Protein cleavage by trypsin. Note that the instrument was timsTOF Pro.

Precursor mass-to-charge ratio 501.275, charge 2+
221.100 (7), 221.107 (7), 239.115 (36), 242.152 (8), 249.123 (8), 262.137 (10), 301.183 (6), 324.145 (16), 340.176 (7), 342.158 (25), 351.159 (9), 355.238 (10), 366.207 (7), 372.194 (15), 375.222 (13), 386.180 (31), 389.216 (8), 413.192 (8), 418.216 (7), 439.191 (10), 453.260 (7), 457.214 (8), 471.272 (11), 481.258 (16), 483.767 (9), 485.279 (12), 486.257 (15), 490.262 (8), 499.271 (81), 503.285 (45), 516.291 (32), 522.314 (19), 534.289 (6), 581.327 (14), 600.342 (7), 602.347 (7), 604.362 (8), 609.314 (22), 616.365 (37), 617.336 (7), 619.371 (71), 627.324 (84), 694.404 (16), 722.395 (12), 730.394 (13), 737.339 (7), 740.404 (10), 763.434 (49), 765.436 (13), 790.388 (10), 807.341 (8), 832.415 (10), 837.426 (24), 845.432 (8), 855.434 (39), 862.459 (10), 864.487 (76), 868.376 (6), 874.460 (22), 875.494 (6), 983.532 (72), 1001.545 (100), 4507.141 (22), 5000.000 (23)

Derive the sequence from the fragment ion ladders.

Given a precursor m/z of 501.275 and a charge of 2+, the neutral mass equals 1000.535 Da.

y series from the C-terminal end, starting value H2O + H+ (19.018):
y2 262.137: +243.119 = maybe D + K, or G + W, or R + S; order not shown
y3 375.222: +113.085 = L/I
y4 503.285: +128.063 = Q
y5 616.365: +113.080 = L/I
y6 763.434: +147.069 = F
y7 864.487: +101.053 = T
Last y ion to whole peptide (MH+): 137.06 = H

b ladder (N-terminus first), start = proton (1.007):
b2 239.115: +238.108 = maybe H + T; order not shown
b3 386.180: +147.065 = F
b4 499.271: +113.091 = L/I
b5 627.324: +128.053 = Q
b6 740.404: +113.080 = L/I
b7 855.434: +115.030 = D
Interval from the last b ion to the full peptide (MH+ less H2O): 128.10 = K

The matching sequence is HTFLQLDK, which has a calculated mass of 1000.534 Da. These steps cannot tell L from I.

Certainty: 99%
Ions assigned: 1001.545 [precursor] | 627.324 [b5] | 499.271 [b4] | 864.487 [y7] | 763.434 [y6] | 503.285 [y4] | 855.434 [b7] | 616.365 [y5] | 239.115 [b2] | 386.180 [b3] | 837.426 [b7-H2O] | 609.314 [b5-H2O] | 481.258 [b4-H2O] | 486.257 [y4-NH3] | 375.222 [y3] | 485.279 [y4-H2O] | 722.395 [b6-H2O] | 471.272 [a4] | 262.137 [y2] | 740.404 [b6] | 389.216 [FLQ internal] | 249.123 [TF internal] | 490.262 [TFLQ internal] | 221.100 [b2-H2O]